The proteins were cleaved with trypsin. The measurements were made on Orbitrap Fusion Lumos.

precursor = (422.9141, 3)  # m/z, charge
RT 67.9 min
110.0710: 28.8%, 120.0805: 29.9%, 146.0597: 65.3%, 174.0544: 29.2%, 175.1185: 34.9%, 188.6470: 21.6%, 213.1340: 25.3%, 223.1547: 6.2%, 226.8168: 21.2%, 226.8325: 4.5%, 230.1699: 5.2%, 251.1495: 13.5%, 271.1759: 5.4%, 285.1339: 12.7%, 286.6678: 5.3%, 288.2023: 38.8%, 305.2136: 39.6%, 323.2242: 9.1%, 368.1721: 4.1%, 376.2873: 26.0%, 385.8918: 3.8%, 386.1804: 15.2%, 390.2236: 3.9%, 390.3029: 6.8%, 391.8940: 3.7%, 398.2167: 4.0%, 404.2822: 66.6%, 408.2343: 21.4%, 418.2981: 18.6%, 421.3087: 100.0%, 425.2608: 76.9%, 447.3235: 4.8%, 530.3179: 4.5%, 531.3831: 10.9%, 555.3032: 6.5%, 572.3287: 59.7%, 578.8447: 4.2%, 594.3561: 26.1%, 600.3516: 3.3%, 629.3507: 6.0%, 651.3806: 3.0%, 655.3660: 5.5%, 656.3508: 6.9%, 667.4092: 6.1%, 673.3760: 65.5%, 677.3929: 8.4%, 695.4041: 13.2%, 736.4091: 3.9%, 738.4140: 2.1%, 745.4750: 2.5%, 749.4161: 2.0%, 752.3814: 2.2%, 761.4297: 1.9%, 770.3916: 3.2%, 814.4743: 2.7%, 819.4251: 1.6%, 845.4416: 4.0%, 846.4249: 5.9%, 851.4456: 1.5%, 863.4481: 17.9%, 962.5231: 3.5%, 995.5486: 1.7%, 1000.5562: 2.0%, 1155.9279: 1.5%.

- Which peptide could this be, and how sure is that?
  [TMTpro]-VW[Trp->Kynurenin]TFHLR - good, 90%

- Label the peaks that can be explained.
  - y(3), 425.2608
- b(1), 404.2822
- y(5), 673.3760
- y(4), 572.3287
- whole tag, 305.2136
- y(2), 288.2023
- y(1), 175.1185
- imm F, 120.0805
- imm H, 110.0710
- b(2), 594.3561
- a(1), 376.2873
- y(3)++, 213.1340
- y(3)-NH3, 408.2343
- y(6), 863.4481
- internal TFH, 386.1804
- internal HL, 251.1495
- b(3), 695.4041
- internal FH, 285.1339
- b(3)-H2O, 677.3929
- y(5)-NH3, 656.3508
- y(4)-NH3, 555.3032
- internal HL-CO, 223.1547
- a(3), 667.4092
- y(6)-NH3, 846.4249
- y(5)-H2O, 655.3660
- y(2)-NH3, 271.1759
- y(4)++, 286.6678
- internal TFH-H2O, 368.1721
- internal FHL, 398.2167
- y(6)-H2O, 845.4416

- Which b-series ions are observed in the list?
  b1, b2 and b3.

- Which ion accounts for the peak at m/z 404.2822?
  The signal at m/z 404.2822 corresponds to b(1), namely the first residue (V), charge 1+.